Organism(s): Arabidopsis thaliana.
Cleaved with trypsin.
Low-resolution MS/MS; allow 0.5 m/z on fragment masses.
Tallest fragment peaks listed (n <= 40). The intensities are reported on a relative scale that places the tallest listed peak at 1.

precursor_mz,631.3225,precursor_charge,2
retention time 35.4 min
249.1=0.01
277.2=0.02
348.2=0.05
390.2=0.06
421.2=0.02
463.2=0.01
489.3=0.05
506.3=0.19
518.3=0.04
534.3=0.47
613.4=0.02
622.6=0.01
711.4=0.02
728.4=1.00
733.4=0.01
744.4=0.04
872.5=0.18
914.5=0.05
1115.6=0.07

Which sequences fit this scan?
1. YIAWPLQGWQ | very strong

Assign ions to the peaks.
a(2) = 249.1; b(2) = 277.2; b(3) = 348.2; y(3) = 390.2; a(4) = 506.3; y(4) = 518.3; b(4) = 534.3; y(6)-NH3 = 711.4; y(6) = 728.4; b(6) = 744.4; b(7) = 872.5; y(7) = 914.5; b(9) = 1115.6